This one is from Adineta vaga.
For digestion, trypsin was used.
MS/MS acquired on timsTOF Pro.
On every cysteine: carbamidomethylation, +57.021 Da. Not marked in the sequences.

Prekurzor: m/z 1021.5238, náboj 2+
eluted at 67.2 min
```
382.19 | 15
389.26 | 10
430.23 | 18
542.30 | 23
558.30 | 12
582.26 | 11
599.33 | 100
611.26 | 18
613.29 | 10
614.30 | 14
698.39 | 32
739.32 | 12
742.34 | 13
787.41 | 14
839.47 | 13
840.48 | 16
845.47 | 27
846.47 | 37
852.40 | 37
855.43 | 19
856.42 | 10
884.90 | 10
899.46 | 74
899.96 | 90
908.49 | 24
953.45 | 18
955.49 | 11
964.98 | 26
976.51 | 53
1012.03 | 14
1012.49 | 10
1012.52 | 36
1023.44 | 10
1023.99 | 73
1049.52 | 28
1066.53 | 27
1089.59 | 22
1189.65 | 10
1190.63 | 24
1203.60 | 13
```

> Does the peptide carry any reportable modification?
No, none.

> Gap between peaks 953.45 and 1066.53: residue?
The gap comes to 113.08. The residue that fits is leucine or isoleucine (L/I), residue mass 113.08.

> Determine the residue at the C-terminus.
R, that is, arginine.

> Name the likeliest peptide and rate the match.
LMHNDQLTIMFVGGPNVR
Probability: 99%

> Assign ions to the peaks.
ion	m/z
b3	382.19
y5	542.30
y6	599.33
b5	611.26
y7	698.39
b6	739.32
y8	845.47
b7	852.40
y16²⁺	899.46
y16²⁺ isotope	899.96
b8	953.45
y17²⁺	964.98
y9	976.51
parent-H2O²⁺	1012.52
b9	1066.53
y10	1089.59
y11	1190.63

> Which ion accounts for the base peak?
The peak at m/z 599.33 belongs to y6, i.e. the last 6 residues (GGPNVR), charge 1+.